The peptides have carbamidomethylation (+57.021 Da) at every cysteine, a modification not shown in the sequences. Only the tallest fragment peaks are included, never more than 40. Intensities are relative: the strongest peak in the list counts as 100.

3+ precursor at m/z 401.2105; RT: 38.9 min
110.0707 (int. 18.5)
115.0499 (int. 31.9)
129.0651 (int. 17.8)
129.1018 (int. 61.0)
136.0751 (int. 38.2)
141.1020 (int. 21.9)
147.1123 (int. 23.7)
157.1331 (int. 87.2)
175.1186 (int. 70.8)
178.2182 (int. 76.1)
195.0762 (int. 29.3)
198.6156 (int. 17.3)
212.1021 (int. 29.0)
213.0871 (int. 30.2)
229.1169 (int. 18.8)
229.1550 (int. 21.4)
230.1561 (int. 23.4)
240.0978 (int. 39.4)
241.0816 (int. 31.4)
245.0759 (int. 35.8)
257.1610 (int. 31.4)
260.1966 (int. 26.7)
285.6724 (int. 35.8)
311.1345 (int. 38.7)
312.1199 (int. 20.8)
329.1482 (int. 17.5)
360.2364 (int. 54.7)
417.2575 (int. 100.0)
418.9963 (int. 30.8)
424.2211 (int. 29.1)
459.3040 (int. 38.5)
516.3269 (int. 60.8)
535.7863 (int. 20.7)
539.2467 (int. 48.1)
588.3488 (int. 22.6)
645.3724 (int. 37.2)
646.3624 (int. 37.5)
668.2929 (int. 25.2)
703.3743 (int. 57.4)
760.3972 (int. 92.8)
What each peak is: 175.1186 y1, 240.0978 b2-H2O, 241.0816 b2-NH3, 311.1345 b3-H2O, 312.1199 b3-NH3, 329.1482 b3, 417.2575 y2, 424.2211 b4-H2O, 516.3269 y3, 539.2467 b5-H2O, 645.3724 y4, 668.2929 b6-H2O, 760.3972 y5
Peptide candidates:
  QEAIDEVK(gg)R (firm)
Modified residues: a diglycine remnant of ubiquitin on K8 | Formula: C49H84N16O19 | Precursor error: -0.2 ppm | Intensity explained: 39% | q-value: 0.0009 | Species: Homo sapiens | Order not fixed by the main ion series: Q1-A3

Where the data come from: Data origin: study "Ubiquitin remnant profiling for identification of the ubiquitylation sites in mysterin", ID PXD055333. Sample from Homo sapiens. Sample details: strain: HEK293T; material: cells; genotype: mysterin wild type overexpression; extract: K-ε-GG ubiquitin remnant peptide enrichment. Digestion protease: trypsin. Mass spectrometer Orbitrap Fusion Lumos, fragmentation HCD.